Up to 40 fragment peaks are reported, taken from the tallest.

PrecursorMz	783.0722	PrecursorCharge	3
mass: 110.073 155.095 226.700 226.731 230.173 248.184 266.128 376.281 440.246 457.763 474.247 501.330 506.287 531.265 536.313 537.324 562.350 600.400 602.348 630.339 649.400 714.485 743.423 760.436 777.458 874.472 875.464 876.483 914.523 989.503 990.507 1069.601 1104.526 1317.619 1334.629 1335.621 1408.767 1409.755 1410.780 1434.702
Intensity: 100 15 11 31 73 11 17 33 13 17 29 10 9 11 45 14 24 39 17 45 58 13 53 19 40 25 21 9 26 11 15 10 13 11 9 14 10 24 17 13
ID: [TMT6plex]-EDGVIMN[Deamidated]DETVHQLC[Carbamidomethyl]K[TMT6plex]
Probability: 0.98
Next best: none in contention
Modified residues: a TMT 6/10/11-plex tag on the N-terminus, deamidation on N7, carbamidomethylation on C15 and a TMT 6/10/11-plex tag on K16; Calculated monoisotopic mass: 2346.1601 Da; Precursor error: +14.7 ppm; Intensity explained: 71%; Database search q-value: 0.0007; Precursor neutral mass: 2346.195 Da; Residues the ladder does not order: E1-D2, E9-T10
Marked peaks:
  376.281 y1+
  536.313 y2+
  649.400 y3+
  777.458 y4+
  914.523 y5+
  457.763 y5++
  474.247 b2+
  531.265 b3+
  630.339 b4+
  743.423 b5+
  874.472 b6+
  989.503 b7+
  1104.526 b8+
  1334.629 b10+
  760.436 y4-NH3+
  602.348 a4+
  266.128 internal HQ
  110.073 immonium H
  230.173 cleaved tag
  537.324 y2+ isotope
  875.464 b6+ isotope
  1335.621 b10+ isotope

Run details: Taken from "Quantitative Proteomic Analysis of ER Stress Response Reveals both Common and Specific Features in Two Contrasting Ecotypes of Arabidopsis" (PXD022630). The sample originates from Arabidopsis thaliana. Experimental condition: material: whole seedlings. Enzymatic digestion was performed using trypsin. The mass spectrometer used was Q Exactive, with HCD as the fragmentation method.